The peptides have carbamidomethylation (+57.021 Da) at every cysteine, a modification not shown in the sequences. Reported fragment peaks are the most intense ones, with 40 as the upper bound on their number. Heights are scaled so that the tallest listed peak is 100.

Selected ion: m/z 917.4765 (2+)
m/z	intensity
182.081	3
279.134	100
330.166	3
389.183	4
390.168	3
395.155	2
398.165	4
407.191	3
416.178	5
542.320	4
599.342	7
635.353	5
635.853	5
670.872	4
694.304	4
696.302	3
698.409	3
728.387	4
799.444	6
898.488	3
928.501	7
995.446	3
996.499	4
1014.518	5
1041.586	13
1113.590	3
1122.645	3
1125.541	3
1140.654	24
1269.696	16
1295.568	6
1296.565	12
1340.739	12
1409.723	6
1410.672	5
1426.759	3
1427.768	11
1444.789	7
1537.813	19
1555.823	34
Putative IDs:
- LDTIVKEELVEASQPY 99%
Calculated monoisotopic mass: 1832.9408 Da | Mass error: -1.3 ppm | Bond coverage: 10 of 15 | Protein: DNA topoisomerase (ATP-hydrolyzing) (gyrA, A0A0D8FTI6) | Protein positions: 469-484 | Observed mass: 1832.938 Da | Specificity: one end was not made by the enzyme | Residues whose order the peaks leave open: L1-T3, I4-V5, K6-E8
Peaks accounted for: 279.134 y(2), 1555.823 b(14), 1140.654 b(10), 1537.813 b(14)-H2O, 1269.696 b(11), 1041.586 b(9), 1340.739 b(12), 1427.768 b(13), 928.501 b(8), 635.853 b(11)++ isotope, 635.353 b(11)++, 416.178 internal EASQ, 694.304 y(6), 389.183 y(3)-H2O, 670.872 b(12)++, 542.320 b(5), 182.081 y(1), 330.166 b(3), 390.168 y(3)-NH3, 1122.645 b(10)-H2O, 407.191 y(3)

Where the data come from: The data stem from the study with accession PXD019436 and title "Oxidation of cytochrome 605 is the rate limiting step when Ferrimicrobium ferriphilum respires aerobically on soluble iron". Origin (species): Ferrimicrobium acidiphilum DSM 19497. Sample conditions: strain: DSM 19497; material: cells. Proteolysis: trypsin. Spectra from Orbitrap Fusion, fragmentation method HCD.